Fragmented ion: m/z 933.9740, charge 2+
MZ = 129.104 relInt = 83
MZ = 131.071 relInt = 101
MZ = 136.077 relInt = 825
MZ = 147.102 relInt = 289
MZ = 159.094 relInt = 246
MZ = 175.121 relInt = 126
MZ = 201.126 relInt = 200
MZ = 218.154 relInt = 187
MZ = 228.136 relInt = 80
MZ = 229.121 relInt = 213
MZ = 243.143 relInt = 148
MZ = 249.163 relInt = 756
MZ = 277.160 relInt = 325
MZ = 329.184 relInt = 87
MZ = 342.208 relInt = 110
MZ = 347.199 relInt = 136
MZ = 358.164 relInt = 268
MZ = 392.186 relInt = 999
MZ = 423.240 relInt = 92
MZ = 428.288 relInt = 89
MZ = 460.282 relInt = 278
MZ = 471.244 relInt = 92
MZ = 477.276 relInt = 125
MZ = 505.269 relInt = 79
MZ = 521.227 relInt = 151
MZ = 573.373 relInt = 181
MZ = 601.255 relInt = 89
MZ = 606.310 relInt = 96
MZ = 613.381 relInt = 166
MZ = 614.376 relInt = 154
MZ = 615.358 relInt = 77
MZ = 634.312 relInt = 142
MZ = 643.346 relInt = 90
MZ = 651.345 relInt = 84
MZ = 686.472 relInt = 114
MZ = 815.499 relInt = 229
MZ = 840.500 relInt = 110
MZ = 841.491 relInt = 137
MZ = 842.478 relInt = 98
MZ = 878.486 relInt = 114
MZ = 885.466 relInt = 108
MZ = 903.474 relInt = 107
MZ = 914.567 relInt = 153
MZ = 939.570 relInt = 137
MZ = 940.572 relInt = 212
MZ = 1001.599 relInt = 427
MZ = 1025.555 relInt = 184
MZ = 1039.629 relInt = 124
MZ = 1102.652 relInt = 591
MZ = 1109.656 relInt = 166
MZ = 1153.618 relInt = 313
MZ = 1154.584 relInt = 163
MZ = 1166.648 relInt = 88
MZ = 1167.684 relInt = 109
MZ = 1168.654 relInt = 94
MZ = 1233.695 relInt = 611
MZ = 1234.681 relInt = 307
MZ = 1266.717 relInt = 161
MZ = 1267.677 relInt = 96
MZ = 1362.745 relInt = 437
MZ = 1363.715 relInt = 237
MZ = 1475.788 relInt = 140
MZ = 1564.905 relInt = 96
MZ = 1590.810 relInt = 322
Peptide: DGWNQIQFNLLDFTR (confidence 90%)
Mods: none
Theoretical neutral mass: 1865.9060 Da
Bonds covered: 5 of 14
Source protein: Cilia- and flagella-associated protein 20 (CFAP20, Q9Y6A4)
Protein positions: 127-141
Species: Homo sapiens
Neutral mass: 1865.933 Da
Interpreted peaks: {"y1": 175.12, "y3": 423.24, "y7": 878.49, "y8": 1025.56, "y9": 1153.62, "imm(W)": 159.09}

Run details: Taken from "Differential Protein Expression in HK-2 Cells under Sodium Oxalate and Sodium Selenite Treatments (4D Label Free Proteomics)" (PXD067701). Origin (species): Homo sapiens. Sample details: strain: HK-2; material: cells; treatment: sodium oxalate. Digested with trypsin. Run on Q Exactive, fragmented with HCD.